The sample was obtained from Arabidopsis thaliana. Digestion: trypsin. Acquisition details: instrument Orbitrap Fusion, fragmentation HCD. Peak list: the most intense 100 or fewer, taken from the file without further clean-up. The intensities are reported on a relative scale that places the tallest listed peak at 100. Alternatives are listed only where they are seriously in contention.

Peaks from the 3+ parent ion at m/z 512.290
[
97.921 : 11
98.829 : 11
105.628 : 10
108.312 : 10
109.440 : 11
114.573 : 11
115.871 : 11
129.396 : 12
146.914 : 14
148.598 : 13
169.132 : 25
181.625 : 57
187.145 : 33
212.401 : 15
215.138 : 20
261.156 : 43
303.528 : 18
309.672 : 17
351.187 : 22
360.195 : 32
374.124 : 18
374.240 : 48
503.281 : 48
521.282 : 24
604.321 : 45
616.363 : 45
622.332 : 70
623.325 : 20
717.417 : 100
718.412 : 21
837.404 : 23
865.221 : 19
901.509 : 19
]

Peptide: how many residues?
Its length is 15 residues.

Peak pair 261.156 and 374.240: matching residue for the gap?
A residue mass of 113.084, that of leucine or isoleucine (L/I), matches the observed gap of 113.084.

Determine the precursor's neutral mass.
It comes to 1533.848 Da, via (m/z − 1.00728) × 3.

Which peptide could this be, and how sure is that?
AAQHLTPVTLELGGK
Confidence: 0.99

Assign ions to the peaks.
717.417 is y7, 622.332 is b6, 503.281 is y5, 374.240 is y4, 616.363 is y6, 604.321 is b6-H2O, 261.156 is y3, 187.145 is internal-LT-CO, 360.195 is b7(2+), 521.282 is b5, 351.187 is b7-H2O(2+), 215.138 is internal-LT

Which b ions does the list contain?
b5, b6 and b7.